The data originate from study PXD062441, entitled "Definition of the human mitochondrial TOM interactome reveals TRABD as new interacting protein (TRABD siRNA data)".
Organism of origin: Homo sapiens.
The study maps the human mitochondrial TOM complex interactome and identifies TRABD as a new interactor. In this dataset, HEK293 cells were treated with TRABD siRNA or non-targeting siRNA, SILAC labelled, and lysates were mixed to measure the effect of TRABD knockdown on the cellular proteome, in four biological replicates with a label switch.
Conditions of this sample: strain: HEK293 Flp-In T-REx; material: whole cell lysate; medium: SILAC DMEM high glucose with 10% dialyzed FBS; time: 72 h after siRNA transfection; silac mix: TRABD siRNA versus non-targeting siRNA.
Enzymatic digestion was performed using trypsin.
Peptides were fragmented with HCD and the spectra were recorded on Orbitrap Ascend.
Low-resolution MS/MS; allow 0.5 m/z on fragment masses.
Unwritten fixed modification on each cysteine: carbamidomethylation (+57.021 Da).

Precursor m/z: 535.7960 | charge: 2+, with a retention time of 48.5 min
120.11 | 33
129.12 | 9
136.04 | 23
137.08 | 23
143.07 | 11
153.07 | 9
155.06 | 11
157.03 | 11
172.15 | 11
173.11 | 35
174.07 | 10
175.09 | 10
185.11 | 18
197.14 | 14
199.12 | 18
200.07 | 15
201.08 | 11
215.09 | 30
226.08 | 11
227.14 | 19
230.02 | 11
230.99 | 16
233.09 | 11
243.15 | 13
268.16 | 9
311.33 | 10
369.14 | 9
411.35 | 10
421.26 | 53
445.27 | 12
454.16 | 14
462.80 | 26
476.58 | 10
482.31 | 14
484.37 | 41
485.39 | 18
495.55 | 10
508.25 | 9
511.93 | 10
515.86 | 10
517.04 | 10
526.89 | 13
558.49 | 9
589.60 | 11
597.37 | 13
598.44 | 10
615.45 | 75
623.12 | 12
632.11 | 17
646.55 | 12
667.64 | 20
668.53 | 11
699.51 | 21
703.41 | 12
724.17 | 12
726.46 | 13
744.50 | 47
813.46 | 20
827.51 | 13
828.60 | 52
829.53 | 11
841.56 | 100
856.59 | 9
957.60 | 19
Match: GATPEGIFLR[Label:13C(6)15N(4)]
Posterior probability: 99%
Lower-ranked matches: none
PTMs: a heavy SILAC label on R10
Elemental formula: C42[13C]6H77N9[15N]4O14
Monoisotopic mass: 1069.5796 Da
Precursor mass error: -2.0 ppm
Intensity explained: 33%
Cleavages seen: 7 of 9
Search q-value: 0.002
From protein: Golgi-specific brefeldin A-resistance guanine nucleotide exchange factor 1 (GBF1, Q92538)
Location: 908-917
Measured neutral mass: 1069.577 Da
Order taken from the database: G1-A2, F8-L9
Annotated peaks:
120.11 | 33 = imm(F)
129.12 | 9 = b_2
136.04 | 23 = none
137.08 | 23 = none
143.07 | 11 = none
153.07 | 9 = none
155.06 | 11 = none
157.03 | 11 = none
172.15 | 11 = none
173.11 | 35 = none
174.07 | 10 = none
175.09 | 10 = none
185.11 | 18 = y_1
197.14 | 14 = none
199.12 | 18 = none
200.07 | 15 = none
201.08 | 11 = none
215.09 | 30 = none
226.08 | 11 = none
227.14 | 19 = none
230.02 | 11 = b_3
230.99 | 16 = none
233.09 | 11 = none
243.15 | 13 = none
268.16 | 9 = none
311.33 | 10 = none
369.14 | 9 = none
411.35 | 10 = none
421.26 | 53 = y_7^2+
445.27 | 12 = y_3
454.16 | 14 = none
462.80 | 26 = none
476.58 | 10 = none
482.31 | 14 = none
484.37 | 41 = none
485.39 | 18 = none
495.55 | 10 = none
508.25 | 9 = none
511.93 | 10 = none
515.86 | 10 = none
517.04 | 10 = none
526.89 | 13 = precursor-H2O^2+
558.49 | 9 = y_4
589.60 | 11 = none
597.37 | 13 = none
598.44 | 10 = none
615.45 | 75 = y_5
623.12 | 12 = none
632.11 | 17 = none
646.55 | 12 = none
667.64 | 20 = none
668.53 | 11 = none
699.51 | 21 = none
703.41 | 12 = none
724.17 | 12 = none
726.46 | 13 = y_6-H2O
744.50 | 47 = y_6
813.46 | 20 = none
827.51 | 13 = none
828.60 | 52 = none
829.53 | 11 = none
841.56 | 100 = y_7
856.59 | 9 = none
957.60 | 19 = none